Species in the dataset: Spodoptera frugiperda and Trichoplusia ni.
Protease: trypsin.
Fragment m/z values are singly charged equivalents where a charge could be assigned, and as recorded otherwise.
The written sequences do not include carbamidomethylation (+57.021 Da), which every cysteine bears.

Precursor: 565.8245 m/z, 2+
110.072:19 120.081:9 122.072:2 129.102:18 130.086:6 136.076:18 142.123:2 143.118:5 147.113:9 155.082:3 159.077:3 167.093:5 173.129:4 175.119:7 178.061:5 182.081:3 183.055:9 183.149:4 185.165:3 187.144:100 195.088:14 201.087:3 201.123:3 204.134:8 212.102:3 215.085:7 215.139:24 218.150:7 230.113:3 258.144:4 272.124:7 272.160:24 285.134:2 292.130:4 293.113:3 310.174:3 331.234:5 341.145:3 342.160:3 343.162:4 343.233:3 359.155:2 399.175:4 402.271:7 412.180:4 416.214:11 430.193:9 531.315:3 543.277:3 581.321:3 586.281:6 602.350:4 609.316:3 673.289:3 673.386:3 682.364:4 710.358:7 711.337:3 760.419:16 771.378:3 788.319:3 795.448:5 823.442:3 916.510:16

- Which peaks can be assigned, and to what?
  147.113	y1 +K
218.150	y2 +A
331.234	y3 +I
402.271	y4 +A
531.315	y5 +E
602.350	y6 +A
673.386	y7 +A
760.419	y8 +S
916.510	y10 +GV
215.139	b2 +TL
272.160	b3 +G
129.102	y1-H2O
130.086	y1-NH3
201.123	y2-NH3
187.144	a2
159.077	internal SA
201.087	internal AE
212.102	internal SAA-H2O
230.113	internal SAA
258.144	internal VSA
272.124	internal AAE
343.162	internal AAEA
359.155	internal SAAE

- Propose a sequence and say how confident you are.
  - TLGVSAAEAIAK, probability 99%

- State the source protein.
  SFRICE_017331 (SFRICE_017331, A0A2H1VYE5, Spodoptera frugiperda), residues 239 to 250; number of other genes with the same peptide: 2.

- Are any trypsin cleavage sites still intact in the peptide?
  Missed cleavages: none.

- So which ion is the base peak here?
  The m/z 187.144 peak is a2, meaning the first 2 residues (TL), charge 1+, minus CO.